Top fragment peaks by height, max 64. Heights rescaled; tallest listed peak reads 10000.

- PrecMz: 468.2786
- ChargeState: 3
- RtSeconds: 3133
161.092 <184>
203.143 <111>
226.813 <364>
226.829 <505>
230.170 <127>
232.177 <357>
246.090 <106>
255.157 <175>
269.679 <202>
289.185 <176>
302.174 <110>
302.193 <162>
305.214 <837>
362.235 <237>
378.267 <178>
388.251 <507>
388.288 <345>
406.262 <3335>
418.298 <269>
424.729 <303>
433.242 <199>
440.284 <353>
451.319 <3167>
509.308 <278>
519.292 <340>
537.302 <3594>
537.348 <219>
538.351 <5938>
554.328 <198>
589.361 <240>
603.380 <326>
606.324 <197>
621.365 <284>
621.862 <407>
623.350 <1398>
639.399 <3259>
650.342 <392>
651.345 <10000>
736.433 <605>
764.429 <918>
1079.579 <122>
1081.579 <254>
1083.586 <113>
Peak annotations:
* 451.319 = y(1)
* 538.351 = y(2)
* 269.679 = y(2)²⁺
* 639.399 = y(3)
* 406.262 = b(1)
* 537.302 = b(2)
* 651.345 = b(3)
* 764.429 = b(4)
* 519.292 = b(2)-H2O
* 378.267 = a(1)
* 509.308 = a(2)
* 623.350 = a(3)
* 736.433 = a(4)
* 246.090 = MN internal
* 305.214 = tag ion
Proposed sequence: [TMTpro]-TMNITSK[TMTpro] (99%)
Calculated monoisotopic mass: 1401.8147 Da | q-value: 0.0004 | Neutral mass: 1401.814 Da

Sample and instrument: Digested with trypsin. Instrument of acquisition: Orbitrap Fusion Lumos.